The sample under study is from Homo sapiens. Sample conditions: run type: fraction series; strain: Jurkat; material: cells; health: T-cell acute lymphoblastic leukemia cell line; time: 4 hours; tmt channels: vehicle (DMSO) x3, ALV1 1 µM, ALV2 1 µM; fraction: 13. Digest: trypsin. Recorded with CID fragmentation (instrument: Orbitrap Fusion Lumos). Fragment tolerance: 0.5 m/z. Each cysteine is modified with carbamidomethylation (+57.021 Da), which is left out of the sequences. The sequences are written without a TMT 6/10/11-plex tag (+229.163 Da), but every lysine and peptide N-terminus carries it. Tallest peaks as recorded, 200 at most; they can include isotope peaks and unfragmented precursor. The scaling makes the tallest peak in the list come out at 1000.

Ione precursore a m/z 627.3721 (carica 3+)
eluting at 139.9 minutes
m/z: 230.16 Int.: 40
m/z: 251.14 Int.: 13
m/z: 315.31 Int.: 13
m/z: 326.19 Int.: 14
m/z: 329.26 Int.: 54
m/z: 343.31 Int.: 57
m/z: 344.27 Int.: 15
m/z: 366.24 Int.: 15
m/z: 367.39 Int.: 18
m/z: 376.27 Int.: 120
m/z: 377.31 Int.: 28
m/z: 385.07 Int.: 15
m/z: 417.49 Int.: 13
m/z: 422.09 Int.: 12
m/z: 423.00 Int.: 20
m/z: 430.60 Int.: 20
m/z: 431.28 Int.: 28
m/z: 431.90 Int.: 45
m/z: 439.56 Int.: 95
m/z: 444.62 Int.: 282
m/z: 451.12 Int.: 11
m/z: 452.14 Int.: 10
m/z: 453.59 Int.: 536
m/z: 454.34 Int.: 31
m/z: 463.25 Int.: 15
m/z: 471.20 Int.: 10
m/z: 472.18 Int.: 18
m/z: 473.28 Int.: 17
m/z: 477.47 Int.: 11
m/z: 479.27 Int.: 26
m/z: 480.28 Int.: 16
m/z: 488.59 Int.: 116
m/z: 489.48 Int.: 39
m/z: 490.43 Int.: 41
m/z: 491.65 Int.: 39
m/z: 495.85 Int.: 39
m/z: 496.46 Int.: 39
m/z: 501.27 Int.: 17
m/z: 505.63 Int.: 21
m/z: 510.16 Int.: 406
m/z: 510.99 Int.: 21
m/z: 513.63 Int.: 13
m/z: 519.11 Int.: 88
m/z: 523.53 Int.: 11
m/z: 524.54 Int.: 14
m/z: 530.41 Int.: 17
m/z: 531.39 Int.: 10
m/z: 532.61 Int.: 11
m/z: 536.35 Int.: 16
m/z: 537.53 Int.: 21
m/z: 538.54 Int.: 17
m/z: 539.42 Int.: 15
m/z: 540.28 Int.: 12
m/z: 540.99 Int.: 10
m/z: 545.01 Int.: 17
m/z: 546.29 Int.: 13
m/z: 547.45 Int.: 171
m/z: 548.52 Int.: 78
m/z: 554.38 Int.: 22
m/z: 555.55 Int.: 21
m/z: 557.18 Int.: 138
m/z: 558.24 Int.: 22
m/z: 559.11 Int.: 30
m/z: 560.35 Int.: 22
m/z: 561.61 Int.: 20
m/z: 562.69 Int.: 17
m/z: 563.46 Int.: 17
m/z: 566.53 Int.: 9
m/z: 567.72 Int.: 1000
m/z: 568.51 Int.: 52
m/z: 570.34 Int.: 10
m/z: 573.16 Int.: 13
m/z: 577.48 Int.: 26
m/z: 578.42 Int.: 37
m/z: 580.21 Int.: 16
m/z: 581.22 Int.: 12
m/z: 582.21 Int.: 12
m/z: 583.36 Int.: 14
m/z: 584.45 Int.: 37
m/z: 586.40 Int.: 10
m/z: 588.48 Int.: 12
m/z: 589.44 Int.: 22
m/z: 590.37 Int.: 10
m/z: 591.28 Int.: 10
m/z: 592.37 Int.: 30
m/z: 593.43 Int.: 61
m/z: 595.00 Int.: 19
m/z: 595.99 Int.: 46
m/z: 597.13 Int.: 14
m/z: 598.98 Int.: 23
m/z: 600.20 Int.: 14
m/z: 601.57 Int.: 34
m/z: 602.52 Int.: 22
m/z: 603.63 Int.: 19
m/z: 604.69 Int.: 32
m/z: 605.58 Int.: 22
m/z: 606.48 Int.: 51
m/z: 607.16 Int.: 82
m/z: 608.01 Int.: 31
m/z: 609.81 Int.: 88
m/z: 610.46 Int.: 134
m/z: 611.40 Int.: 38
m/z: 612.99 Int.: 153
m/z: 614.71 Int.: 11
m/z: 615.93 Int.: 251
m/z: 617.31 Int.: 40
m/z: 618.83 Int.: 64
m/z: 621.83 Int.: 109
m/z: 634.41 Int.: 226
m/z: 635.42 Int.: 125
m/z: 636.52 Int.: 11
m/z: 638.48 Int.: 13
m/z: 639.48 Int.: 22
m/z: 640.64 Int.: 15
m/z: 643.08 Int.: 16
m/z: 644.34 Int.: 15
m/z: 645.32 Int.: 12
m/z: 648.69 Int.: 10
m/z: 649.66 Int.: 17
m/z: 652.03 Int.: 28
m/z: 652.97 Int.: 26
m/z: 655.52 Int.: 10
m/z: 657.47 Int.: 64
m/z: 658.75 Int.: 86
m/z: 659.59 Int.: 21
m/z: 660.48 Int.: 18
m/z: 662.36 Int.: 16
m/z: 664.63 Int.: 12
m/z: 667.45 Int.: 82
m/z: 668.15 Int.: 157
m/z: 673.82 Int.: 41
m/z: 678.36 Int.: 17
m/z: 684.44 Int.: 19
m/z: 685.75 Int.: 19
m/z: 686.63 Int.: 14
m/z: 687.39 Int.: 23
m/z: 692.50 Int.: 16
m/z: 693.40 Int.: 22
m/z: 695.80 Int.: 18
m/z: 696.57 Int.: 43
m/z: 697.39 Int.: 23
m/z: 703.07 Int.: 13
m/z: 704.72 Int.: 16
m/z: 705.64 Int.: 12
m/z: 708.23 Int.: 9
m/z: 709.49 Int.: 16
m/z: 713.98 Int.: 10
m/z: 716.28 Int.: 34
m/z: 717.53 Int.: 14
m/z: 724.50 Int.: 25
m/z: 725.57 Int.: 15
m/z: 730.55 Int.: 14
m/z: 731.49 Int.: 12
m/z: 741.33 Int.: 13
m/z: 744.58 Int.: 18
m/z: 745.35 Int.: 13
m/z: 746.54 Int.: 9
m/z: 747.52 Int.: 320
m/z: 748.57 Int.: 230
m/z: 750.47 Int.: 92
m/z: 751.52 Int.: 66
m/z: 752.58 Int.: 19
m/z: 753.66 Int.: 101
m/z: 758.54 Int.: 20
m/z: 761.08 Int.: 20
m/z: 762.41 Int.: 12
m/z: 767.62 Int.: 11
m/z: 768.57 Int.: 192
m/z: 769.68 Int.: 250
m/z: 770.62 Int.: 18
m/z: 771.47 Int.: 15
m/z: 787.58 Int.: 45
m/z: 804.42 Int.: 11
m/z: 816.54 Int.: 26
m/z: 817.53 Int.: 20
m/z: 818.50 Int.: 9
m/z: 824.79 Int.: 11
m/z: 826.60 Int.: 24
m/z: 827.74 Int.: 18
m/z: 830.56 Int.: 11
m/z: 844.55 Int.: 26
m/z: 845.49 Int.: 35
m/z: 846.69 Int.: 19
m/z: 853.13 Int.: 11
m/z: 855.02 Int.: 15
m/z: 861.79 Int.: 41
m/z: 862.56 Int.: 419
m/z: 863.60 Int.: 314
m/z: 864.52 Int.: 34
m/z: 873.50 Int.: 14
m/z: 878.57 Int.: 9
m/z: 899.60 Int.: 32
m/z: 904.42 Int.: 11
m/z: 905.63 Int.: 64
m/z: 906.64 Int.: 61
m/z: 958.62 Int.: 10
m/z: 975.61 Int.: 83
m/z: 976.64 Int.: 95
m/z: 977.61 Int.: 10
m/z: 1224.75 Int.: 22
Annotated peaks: 376.27 is y1, 490.43 is y2, 547.45 is y3, 634.41 is y4, 747.52 is y5, 862.56 is y6, 431.90 is y6++, 975.61 is y7, 488.59 is y7++, 557.18 is y8++, 769.68 is y12++, 343.31 is b1, 554.38 is b3, 768.57 is b5, 905.63 is b6, 453.59 is b6++, 510.16 is b7++, 567.72 is b8++, 750.47 is b5-H2O, 667.45 is b4 or b10++, 377.31 is y1 isotope, 548.52 is y3 isotope, 635.42 is y4 isotope
Ranked matches:
- LPNLTHLN(deam)LSGNK (98%)
Elemental formula: C78[13C]8H144N20[15N]2O24; Precursor mass error: +0.6 ppm; Matched intensity: 45%; Backbone bonds with an ion: 10 of 12; Measured neutral mass: 1879.094 Da; Order not shown by the fragments: P2-N3, L4-T5